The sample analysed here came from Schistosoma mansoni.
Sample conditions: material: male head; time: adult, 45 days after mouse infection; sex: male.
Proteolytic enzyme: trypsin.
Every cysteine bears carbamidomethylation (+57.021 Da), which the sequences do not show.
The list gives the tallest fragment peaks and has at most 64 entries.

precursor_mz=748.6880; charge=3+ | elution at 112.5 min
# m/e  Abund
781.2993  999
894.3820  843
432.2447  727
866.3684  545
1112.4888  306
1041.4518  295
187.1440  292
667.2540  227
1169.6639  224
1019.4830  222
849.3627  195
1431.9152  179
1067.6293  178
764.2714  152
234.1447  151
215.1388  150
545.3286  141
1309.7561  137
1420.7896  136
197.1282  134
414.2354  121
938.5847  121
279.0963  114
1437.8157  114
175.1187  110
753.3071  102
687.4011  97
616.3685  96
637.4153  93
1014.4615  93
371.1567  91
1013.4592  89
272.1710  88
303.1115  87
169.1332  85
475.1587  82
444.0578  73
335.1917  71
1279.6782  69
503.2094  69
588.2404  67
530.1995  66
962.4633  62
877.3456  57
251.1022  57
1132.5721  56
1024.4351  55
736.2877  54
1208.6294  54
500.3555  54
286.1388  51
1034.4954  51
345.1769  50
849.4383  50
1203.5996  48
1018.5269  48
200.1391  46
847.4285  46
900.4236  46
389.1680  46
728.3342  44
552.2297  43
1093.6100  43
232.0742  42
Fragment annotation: y2 = 234.1447 | y3 = 335.1917 | y4 = 432.2447 | y5 = 545.3286 | y6 = 616.3685 | y7 = 687.4011 | y8 = 847.4285 | y9 = 962.4633 | y10 = 1019.4830 | y11 = 1132.5721 | y12 = 1203.5996 | b3 = 389.1680 | b4 = 552.2297 | b5 = 667.2540 | b6 = 781.2993 | b7 = 894.3820 | b8 = 1041.4518 | b9 = 1112.4888 | y4-H2O = 414.2354 | b3-H2O = 371.1567 | b6-NH3 = 764.2714 | b8-NH3 = 1024.4351 | a6 = 753.3071 | a8 = 1013.4592 | int(CA) = 232.0742 | int(YD-CO) = 251.1022 | int(YD) = 279.0963 | int(LGD) = 286.1388 | int(CAA) = 303.1115 | int(NHYD) = 530.1995 | a8 13C = 1014.4615
Peptide candidates:
* HNHYDNIFALGDCAALPTSK (99%)
PTMs: only the fixed ones
Precursor error: -0.3 ppm
Matched intensity: 60%
Bond coverage: 16 of 19
Protein: Sulfide:quinone oxidoreductase, mitochondrial (A0A3Q0KGN3)
Protein's organism: Schistosoma mansoni
Order not fixed by the main ion series: H1-H3, S19-K20